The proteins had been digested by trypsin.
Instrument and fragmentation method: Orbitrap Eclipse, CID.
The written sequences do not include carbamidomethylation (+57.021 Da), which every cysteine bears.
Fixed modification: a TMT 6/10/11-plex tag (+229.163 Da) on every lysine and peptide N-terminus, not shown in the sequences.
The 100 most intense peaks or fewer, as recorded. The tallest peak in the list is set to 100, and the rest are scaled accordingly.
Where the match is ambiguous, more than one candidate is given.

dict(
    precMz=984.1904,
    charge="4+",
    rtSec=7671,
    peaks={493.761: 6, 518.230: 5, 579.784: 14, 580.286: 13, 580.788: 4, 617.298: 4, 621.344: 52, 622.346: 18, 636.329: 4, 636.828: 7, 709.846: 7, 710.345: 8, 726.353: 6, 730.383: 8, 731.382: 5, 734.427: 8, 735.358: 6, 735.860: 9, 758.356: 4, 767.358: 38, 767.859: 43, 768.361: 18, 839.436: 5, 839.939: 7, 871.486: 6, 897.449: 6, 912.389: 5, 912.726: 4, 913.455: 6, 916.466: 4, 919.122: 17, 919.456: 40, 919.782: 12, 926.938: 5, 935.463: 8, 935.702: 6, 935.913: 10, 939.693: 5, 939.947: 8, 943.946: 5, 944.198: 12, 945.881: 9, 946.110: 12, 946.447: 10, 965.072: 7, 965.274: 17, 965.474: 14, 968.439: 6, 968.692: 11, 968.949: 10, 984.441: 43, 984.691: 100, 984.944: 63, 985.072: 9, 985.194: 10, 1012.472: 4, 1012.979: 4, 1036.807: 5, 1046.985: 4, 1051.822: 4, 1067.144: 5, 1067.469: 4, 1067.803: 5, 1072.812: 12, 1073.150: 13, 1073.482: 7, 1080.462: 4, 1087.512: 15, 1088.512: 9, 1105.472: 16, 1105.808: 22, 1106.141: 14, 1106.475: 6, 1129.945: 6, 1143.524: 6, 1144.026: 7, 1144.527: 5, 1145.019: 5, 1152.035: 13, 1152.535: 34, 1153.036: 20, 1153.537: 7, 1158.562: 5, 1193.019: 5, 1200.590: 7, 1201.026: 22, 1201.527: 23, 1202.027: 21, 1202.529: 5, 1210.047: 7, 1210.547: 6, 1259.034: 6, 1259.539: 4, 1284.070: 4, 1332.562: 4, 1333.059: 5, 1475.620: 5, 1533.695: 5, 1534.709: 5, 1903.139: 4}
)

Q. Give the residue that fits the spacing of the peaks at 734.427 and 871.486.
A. Observed difference: 137.059. Matching residue: histidine (H). Residue mass: 137.059.

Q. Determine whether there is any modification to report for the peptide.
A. Yes, modified as follows: oxidation on M10 and phosphorylation on S14.

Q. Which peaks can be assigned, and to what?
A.
493.761	b6²⁺
518.230	y4
579.784	b8²⁺
580.286	b8²⁺ 13C
580.788	b8²⁺ 13C2
617.298	y5
621.344	b3
622.346	b3 13C
636.329	b9²⁺
709.846	b10²⁺
710.345	b10²⁺ 13C
726.353	y12²⁺
730.383	y6
731.382	y6 13C
734.427	b4
758.356	b11-H2O²⁺
767.358	b11²⁺
767.859	b11²⁺ 13C
768.361	b11²⁺ 13C2
839.436	y14²⁺
839.939	y14²⁺ 13C
871.486	b5
1087.512	y9
1088.512	y9 13C
1152.035	y20-H3PO4²⁺
1152.535	y20-H3PO4²⁺ 13C
1153.036	y20-H3PO4²⁺ 13C2
1153.537	y20-H3PO4²⁺ 13C3
1158.562	b8
1200.590	y10
1201.026	y20²⁺
1201.527	y20²⁺ 13C
1202.027	y20²⁺ 13C2
1202.529	y20²⁺ 13C3
1533.695	b11
1534.709	b11 13C

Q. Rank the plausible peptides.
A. IYDIHDGDIM(ox)DPNS(ph)DDDIINHIQNDIVNNDR
Reliability: confident

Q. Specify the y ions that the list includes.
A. y4, y5, y6, y9, y10, y12, y14 and y20.

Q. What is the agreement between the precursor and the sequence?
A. m/z calculated: 984.1914. Resulting error: -1.0 ppm.

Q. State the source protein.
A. WD repeat-containing protein, putative (PF3D7_1410300, Q8ILZ2), residues 387 to 417.

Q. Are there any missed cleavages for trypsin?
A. The peptide contains none.